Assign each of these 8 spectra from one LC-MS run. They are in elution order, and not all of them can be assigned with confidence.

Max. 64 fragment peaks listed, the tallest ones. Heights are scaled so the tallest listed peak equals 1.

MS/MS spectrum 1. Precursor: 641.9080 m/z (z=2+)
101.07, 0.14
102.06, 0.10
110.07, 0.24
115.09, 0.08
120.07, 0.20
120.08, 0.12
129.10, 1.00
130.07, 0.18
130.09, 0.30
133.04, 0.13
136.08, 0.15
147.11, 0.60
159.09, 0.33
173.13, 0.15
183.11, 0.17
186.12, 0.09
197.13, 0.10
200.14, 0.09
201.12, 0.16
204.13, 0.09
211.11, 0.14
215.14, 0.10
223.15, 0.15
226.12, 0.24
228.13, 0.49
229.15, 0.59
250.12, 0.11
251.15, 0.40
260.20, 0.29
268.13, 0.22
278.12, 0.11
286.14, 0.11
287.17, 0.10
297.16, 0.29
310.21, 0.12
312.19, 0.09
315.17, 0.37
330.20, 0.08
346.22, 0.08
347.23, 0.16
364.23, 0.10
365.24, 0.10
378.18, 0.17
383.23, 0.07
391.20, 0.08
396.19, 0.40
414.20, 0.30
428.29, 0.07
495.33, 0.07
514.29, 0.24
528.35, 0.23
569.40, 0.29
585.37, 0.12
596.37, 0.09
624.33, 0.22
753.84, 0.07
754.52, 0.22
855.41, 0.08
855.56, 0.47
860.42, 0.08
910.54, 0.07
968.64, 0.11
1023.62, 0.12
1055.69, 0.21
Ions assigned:
* 129.10 = y1-H2O
* 130.09 = y1-NH3
* 147.11 = y1
* 200.14 = a2
* 211.11 = b2-NH3
* 228.13 = b2
* 260.20 = y2
* 287.17 = a3
* 297.16 = b3-H2O
* 310.21 = int. PVI
* 315.17 = b3
* 428.29 = y8++
* 528.35 = y10++
* 569.40 = y5
* 585.37 = y11++
* 754.52 = y7
* 855.56 = y8
* 910.54 = b9
* 968.64 = y9
* 1023.62 = b10
* 1055.69 = y10
Best hit: LNSLTGKPVIIK - very strong
Elemental formula: C59H107N15O16
Bonds covered: 9 of 11
Protein's organism: Nematostella vectensis
Residues the ladder does not order: G6-K7, P8-V9

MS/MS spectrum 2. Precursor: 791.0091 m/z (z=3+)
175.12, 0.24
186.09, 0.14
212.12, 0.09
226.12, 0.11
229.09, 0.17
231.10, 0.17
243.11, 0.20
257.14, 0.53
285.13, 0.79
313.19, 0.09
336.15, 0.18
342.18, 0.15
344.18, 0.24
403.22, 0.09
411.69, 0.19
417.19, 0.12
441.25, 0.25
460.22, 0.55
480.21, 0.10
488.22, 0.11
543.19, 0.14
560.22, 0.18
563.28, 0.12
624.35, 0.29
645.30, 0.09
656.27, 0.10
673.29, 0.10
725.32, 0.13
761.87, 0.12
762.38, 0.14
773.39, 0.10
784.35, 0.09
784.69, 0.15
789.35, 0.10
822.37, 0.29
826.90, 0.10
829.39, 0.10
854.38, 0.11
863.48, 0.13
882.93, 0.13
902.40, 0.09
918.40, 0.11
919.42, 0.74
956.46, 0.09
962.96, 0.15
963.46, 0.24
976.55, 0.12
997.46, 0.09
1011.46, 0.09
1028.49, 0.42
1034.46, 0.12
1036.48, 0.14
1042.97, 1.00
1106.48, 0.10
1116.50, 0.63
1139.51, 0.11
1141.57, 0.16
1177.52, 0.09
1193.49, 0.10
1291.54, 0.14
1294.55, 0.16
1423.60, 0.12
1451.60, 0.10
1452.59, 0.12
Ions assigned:
* 175.12 = y1
* 186.09 = int. AGG
* 411.69 = y6++
* 460.22 = y7++
* 725.32 = y5
* 789.35 = b7
* 822.37 = y6
* 902.40 = y7-NH3
* 918.40 = b8
* 919.42 = y7
* 1106.48 = b10
* 1177.52 = b11
* 1193.49 = y10
* 1291.54 = b13
* 1423.60 = a14
* 1451.60 = b14
* 1452.59 = y13
Best hit: SAMVREDETSAGGC(cam)PPGFWC(cam)R via the M+1 peak - strong
Elemental formula: C98H148N30O33S3
Bonds covered: 9 of 20
Protein's organism: Nematostella vectensis
Residues the ladder does not order: S1-D7, T9-S10, G17-C20

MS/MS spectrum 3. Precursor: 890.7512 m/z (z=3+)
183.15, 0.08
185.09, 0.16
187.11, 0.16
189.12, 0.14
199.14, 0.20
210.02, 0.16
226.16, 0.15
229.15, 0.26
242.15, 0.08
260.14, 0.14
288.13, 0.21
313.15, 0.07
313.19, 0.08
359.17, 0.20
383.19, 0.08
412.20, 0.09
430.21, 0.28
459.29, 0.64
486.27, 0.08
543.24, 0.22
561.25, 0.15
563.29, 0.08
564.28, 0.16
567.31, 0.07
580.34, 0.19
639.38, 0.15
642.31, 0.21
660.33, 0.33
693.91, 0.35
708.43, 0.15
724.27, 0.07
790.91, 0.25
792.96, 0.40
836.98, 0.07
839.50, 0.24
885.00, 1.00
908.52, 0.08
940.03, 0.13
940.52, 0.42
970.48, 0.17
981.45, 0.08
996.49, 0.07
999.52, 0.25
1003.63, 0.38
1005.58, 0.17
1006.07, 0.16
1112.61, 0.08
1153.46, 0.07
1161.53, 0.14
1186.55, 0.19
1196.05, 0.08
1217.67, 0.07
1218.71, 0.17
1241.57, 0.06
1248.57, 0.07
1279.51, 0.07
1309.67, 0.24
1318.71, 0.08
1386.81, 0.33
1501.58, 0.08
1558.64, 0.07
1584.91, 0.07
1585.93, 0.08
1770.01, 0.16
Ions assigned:
* 189.12 = y2
* 543.24 = y11-H2O++
* 639.38 = b7
* 839.50 = b9
* 996.49 = b20++
* 999.52 = b10
* 1112.61 = b11
* 1161.53 = b24++
* 1241.57 = b25++
* 1501.58 = y15
* 1558.64 = y16
Best hit: TGKPIAASLC(cam)IGPEGDMHGVSAGDC(cam)AV - strong
Elemental formula: C110H180N32O39S3
Bonds covered: 8 of 26
Protein's organism: Nematostella vectensis
Residues the ladder does not order: T1-A7, S8-L9, P13-V20, S21-D24, A26-V27

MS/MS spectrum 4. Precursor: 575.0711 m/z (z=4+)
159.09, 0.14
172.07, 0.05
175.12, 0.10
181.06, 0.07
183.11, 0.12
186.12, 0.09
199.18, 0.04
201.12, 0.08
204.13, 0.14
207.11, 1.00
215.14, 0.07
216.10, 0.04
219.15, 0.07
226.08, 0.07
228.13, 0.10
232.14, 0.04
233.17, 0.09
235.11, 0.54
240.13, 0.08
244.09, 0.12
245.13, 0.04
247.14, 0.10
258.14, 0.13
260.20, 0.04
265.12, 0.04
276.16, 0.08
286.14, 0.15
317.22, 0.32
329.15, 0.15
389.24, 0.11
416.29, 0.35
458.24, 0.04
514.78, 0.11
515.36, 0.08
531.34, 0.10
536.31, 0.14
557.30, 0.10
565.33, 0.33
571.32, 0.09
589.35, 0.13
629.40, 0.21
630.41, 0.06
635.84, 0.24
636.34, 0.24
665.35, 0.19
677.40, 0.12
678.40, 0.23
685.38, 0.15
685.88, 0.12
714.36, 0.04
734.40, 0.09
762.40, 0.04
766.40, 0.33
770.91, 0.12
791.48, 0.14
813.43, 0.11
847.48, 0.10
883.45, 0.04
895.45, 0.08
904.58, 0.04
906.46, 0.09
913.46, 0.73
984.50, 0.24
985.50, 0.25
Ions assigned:
* 258.14 = a3
* 260.20 = y2
* 286.14 = b3
* 317.22 = y3
* 416.29 = y4
* 458.24 = b8++
* 514.78 = b9++
* 515.36 = y5
* 571.32 = b10++
* 629.40 = y6
* 635.84 = b11++
* 636.34 = b11++ isotope
* 685.38 = b12++
* 762.40 = b14-NH3++
* 770.91 = b14++
* 883.45 = b16-NH3++
Best hit: N(deam)GLLIEHHLIEVNGQNVVGLK - strong
Elemental formula: C102H169N29O31
Bonds covered: 12 of 20
Protein's organism: Nematostella vectensis
Residues the ladder does not order: N1-L3, L4-H8, N13-G14, L20-K21

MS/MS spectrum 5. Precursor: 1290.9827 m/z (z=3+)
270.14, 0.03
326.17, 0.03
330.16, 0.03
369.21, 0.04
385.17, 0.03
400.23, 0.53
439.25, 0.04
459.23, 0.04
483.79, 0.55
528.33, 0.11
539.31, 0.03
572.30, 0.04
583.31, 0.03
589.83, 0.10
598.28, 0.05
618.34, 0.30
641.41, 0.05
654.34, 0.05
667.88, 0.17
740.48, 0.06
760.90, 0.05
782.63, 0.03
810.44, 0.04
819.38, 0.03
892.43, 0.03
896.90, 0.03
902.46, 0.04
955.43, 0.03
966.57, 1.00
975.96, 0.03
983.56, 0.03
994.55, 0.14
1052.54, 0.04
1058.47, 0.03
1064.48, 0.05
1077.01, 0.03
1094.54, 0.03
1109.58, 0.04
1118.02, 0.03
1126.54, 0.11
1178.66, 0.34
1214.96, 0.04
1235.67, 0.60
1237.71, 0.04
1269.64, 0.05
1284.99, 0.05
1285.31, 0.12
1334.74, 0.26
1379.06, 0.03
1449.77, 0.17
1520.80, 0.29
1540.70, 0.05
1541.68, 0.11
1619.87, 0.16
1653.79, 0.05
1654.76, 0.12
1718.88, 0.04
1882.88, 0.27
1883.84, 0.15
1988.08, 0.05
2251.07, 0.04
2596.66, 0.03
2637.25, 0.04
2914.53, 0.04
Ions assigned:
* 270.14 = int. PTA
* 326.17 = int. PEV
* 330.16 = int. DIT
* 369.21 = int. PTAV
* 400.23 = y4
* 439.25 = int. PEVL
* 483.79 = y9++
* 528.33 = y5
* 589.83 = y11++
* 618.34 = y12++
* 641.41 = y6
* 667.88 = y13++
* 740.48 = y7
* 760.90 = y15++
* 810.44 = y16++
* 819.38 = b7
* 966.57 = y9
* 994.55 = y20++
* 1178.66 = y11
* 1235.67 = y12
* 1334.74 = y13
* 1449.77 = y14
* 1520.80 = y15
* 1540.70 = b14
* 1619.87 = y16
* 1653.79 = b15
* 1988.08 = y20
* 2251.07 = b21
Best hit: IDITFNDGDNVQHAINDPTAVVADVGPDPEVLKPGAR via the M+1 peak - weak; or IDITFNDGDNVQHAIN(deam)DPTAVVADVGPDPEVLKPGAR - very weak
The extra dalton could be deamidation or an isotope peak.
Protein's organism: Nematostella vectensis

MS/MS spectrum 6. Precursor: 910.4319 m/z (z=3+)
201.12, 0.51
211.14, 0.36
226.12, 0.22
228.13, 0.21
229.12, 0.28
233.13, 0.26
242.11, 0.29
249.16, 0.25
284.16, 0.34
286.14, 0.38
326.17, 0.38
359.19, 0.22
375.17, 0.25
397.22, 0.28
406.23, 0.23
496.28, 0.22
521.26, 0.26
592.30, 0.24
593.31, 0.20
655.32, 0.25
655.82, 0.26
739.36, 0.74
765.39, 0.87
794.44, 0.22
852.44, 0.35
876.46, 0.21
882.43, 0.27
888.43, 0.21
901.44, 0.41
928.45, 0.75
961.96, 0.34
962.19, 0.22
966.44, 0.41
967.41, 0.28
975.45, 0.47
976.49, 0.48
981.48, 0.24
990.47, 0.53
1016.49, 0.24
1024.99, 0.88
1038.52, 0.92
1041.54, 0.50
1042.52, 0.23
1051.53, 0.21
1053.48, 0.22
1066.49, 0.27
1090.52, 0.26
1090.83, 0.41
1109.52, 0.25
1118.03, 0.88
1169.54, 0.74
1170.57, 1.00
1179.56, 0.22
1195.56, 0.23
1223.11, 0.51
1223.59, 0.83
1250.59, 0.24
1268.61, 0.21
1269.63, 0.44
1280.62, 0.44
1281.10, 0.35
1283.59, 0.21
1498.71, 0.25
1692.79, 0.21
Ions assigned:
* 201.12 = y2-NH3
* 406.23 = y4
* 521.26 = y5
* 592.30 = y6
* 739.36 = y7
* 852.44 = y8
* 981.48 = y9
* 1038.52 = y10
* 1169.54 = y11
* 1250.59 = y12-H2O
* 1268.61 = y12
Best hit: LKNVMGIDESNEEVMGEIFADSTAK via the M+2 peak - very weak; or LKNVMGIDESN(deam)EEVMGEIFADSTAK via the M+1 peak - very weak; or LKN(deam)VMGIDESNEEVMGEIFADSTAK via the M+1 peak - very weak
The extra dalton could be deamidation or an isotope peak.
Protein's organism: Nematostella vectensis

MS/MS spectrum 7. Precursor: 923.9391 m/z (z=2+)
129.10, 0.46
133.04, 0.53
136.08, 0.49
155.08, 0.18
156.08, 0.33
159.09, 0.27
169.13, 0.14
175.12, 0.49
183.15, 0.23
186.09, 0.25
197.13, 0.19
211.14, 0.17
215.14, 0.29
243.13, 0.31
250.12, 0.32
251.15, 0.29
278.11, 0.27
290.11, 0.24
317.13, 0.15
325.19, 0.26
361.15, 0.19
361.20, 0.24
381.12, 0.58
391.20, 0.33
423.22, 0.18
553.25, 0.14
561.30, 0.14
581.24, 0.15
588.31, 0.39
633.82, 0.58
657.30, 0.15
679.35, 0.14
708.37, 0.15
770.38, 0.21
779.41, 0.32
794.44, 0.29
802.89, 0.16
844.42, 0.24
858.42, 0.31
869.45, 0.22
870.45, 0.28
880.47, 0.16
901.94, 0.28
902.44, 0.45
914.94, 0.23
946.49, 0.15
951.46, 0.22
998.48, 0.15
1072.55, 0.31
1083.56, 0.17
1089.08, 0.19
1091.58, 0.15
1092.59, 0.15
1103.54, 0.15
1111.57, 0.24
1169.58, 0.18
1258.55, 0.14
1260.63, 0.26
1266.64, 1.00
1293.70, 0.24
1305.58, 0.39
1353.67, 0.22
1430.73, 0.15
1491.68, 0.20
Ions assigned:
* 133.04 = immonium C(cam)
* 136.08 = immonium Y
* 156.08 = y1
* 251.15 = y2-H2O
* 361.15 = int. C(cam)LS
* 381.12 = b3
* 423.22 = int. PPDL
* 581.24 = b5
* 633.82 = y11++
* 844.42 = y7
* 914.94 = parent-H2O++
* 1169.58 = y10
* 1266.64 = y11
* 1353.67 = y12
Best hit: GYC(cam)LSPPDLPDSYLLH - strong
Elemental formula: C84H123N19O26S
Bonds covered: 6 of 15
Protein's organism: Nematostella vectensis
Residues the ladder does not order: G1-C3, P7-L9, P10-L15

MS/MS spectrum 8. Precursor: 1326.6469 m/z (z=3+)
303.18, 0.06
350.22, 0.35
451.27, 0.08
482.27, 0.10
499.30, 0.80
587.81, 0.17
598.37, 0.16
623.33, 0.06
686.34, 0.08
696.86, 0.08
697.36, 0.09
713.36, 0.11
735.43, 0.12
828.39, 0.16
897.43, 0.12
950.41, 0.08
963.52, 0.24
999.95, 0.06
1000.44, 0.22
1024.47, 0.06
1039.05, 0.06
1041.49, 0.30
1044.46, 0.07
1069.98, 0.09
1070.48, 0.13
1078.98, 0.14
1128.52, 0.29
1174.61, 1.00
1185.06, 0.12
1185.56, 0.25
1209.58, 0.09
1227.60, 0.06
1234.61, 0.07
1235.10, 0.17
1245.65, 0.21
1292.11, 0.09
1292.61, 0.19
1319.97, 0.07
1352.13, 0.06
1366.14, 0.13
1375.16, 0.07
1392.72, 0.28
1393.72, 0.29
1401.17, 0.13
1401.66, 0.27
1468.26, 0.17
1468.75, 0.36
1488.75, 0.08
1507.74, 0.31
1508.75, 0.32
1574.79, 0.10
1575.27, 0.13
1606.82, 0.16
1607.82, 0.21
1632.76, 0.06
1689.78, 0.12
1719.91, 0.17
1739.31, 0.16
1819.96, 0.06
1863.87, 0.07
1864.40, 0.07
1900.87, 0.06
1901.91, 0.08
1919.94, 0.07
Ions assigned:
* 303.18 = y3
* 350.22 = b3
* 451.27 = b4
* 482.27 = y9++
* 499.30 = y5
* 587.81 = y11++
* 598.37 = y6
* 623.33 = y12++
* 696.86 = y13++
* 697.36 = y13++ isotope
* 713.36 = b6
* 735.43 = y7
* 828.39 = b7
* 950.41 = b17++
* 963.52 = y9
* 999.95 = b18++
* 1000.44 = b9
* 1069.98 = b20-H2O++
* 1070.48 = b20-NH3++
* 1078.98 = b20++
* 1128.52 = b10
* 1174.61 = y11
* 1185.06 = b22++
* 1185.56 = b22++ isotope
* 1209.58 = b11-H2O
* 1227.60 = b11
* 1245.65 = y12
* 1292.11 = b24++
* 1292.61 = b24++ isotope
* 1319.97 = parent-NH3+++
* 1366.14 = y26-NH3++
* 1392.72 = y13
* 1393.72 = y13 isotope
* 1401.17 = b26++
* 1401.66 = b26++ isotope
* 1507.74 = y14
* 1508.75 = y14 isotope
* 1606.82 = y15
* 1607.82 = y15 isotope
* 1719.91 = y16
Best hit: IHVTFDDGDKVSHDMSDVSAVLVDFAPNPMHVPVGAR via the M+3 peak - very strong
Elemental formula: C174H268N48O55S2
Bonds covered: 21 of 36
Protein's organism: Nematostella vectensis
Residues the ladder does not order: I1-V3, F5-D6, G8-D9, S12-D17, S19-A20, P27-N28, P29-M30, P33-V34, G35-R37

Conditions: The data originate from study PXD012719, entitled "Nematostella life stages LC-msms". The material is from Nematostella vectensis. Peptides were generated by digestion with trypsin. Tandem mass spectra were obtained on Q Exactive by means of HCD fragmentation.